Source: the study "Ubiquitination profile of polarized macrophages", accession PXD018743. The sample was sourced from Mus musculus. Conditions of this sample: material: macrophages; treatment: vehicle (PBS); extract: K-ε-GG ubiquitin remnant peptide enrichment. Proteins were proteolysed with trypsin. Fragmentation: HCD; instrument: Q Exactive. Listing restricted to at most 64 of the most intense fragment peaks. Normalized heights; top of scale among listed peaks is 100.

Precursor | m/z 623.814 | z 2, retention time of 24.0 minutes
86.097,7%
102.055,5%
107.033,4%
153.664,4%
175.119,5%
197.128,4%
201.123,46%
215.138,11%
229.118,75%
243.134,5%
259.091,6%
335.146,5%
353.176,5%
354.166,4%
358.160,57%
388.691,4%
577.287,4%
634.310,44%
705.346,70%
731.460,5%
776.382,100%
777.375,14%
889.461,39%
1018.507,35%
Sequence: VEEIAAGK[GG]C[Carbamidomethyl]R
Certainty: firm, 99%
Molecular formula: C50H87N17O18S | Matched intensity: 94% | From protein: Large ribosomal subunit protein eL20 (Rpl18a, P62717) | Protein positions: 129-138 | Protein's organism: Mus musculus | Observed mass: 1245.613 Da | Order not fixed by the main ion series: V1-E2
Peak identities: 776.382 -> y6; 229.118 -> b2; 705.346 -> y5; 358.160 -> b3; 201.123 -> a2; 634.310 -> y4; 889.461 -> y7; 1018.507 -> y8; 215.138 -> int. EI-CO; 86.097 -> immonium L/I; 259.091 -> int. EE; 175.119 -> y1; 102.055 -> immonium E; 353.176 -> y5 2+; 335.146 -> y2; 243.134 -> int. EI; 388.691 -> y6 2+; 577.287 -> y3